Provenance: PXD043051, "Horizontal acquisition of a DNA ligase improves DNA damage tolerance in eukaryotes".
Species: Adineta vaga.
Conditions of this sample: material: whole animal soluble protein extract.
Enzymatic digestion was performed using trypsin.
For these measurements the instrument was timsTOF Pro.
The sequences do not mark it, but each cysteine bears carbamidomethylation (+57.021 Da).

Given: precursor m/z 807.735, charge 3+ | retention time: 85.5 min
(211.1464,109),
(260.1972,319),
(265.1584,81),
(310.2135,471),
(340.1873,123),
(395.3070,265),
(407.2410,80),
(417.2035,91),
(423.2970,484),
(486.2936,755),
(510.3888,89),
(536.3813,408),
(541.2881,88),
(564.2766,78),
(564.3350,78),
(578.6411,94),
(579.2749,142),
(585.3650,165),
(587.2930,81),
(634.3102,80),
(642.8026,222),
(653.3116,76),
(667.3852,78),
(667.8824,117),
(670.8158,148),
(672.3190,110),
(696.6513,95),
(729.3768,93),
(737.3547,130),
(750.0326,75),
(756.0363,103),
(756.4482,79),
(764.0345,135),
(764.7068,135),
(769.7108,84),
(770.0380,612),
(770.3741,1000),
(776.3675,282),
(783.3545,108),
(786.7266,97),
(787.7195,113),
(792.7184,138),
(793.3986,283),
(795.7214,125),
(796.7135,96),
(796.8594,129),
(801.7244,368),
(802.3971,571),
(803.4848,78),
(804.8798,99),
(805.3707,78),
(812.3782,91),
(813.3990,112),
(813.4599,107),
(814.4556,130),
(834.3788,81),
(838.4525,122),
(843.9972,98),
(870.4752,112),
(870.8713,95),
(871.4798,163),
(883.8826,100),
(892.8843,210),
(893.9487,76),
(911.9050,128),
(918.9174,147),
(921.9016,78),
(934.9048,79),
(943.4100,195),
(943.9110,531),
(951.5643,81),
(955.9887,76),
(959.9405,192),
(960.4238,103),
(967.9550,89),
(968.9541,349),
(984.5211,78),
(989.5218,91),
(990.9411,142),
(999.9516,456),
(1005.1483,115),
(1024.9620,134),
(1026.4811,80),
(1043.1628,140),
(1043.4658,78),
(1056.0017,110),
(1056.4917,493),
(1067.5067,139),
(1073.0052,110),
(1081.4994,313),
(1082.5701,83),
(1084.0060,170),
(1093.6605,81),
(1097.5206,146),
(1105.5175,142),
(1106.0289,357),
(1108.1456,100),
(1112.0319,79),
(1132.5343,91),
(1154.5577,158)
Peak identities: 260.20 -> y2 +LK, 486.29 -> y4 +PE, 585.37 -> y5 +V, 813.46 -> y7 +PM, 870.48 -> y8 +G, 984.52 -> y9 +N, 892.88 -> y16^2, 943.41 -> y17^2 +T, 999.95 -> y18^2 +L, 1056.49 -> y19^2 +I, 1106.03 -> y20^2 +V, 1154.56 -> y21^2 +P, 211.15 -> b2 +LP, 310.21 -> b3 +V, 423.30 -> b4 +I, 536.38 -> b5 +L, 883.88 -> y16-18^2, 934.90 -> y17-17^2, 990.94 -> y18-18^2, 1097.52 -> y20-17^2, 801.72 -> prec-18^3, 340.19 -> internal PEL
Candidate peptides: {"LPVILTTSFEQGP[+15.9949]NGPMVPELK + a calcium ion in place of two protons (+37.947 Da) (site open)": 0.40}
Observed mass: 2420.183 Da